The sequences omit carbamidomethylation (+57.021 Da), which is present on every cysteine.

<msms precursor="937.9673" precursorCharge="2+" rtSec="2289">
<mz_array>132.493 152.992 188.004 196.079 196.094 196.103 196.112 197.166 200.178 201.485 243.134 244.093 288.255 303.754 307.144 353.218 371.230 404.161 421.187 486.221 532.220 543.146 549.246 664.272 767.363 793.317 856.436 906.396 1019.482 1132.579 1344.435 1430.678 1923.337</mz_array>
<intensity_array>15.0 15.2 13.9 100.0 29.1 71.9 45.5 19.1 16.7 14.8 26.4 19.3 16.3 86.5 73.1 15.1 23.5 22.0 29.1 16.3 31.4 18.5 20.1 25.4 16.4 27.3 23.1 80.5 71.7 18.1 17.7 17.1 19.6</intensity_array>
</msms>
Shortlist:
1. KLEEDQIILEDQNCK (99%)
PTMs: only the fixed ones
Chemical formula: C78H131N21O30S
Precursor mass error: +5.8 ppm
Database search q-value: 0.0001
Source protein: Myosin-9 (MYH9, F6X485)
Species: Equus caballus
Neutral mass: 1873.920 Da
Labelled peaks:
307.14,y2
421.19,y3
549.25,y4
664.27,y5
793.32,y6
906.40,y7
1019.48,y8
1132.58,y9
371.23,b3
856.44,b7
404.16,y3-NH3
532.22,y4-NH3
353.22,b3-H2O
243.13,internal LE
244.09,internal DQ
486.22,internal EDQI

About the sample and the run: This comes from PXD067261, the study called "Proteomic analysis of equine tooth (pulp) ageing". The specimen is from Equus caballus. Label-free proteomics of horse cheek tooth dental pulp to characterise protein changes with ageing and dental disease. Teeth came from mature adult, old healthy and diseased (apical infection) horses, with old healthy teeth as age-matched controls for disease. Experimental condition: material: dental pulp of cheek tooth; extract: guanidine hydrochloride extract. The protease used was trypsin. Instrument = Q Exactive HF.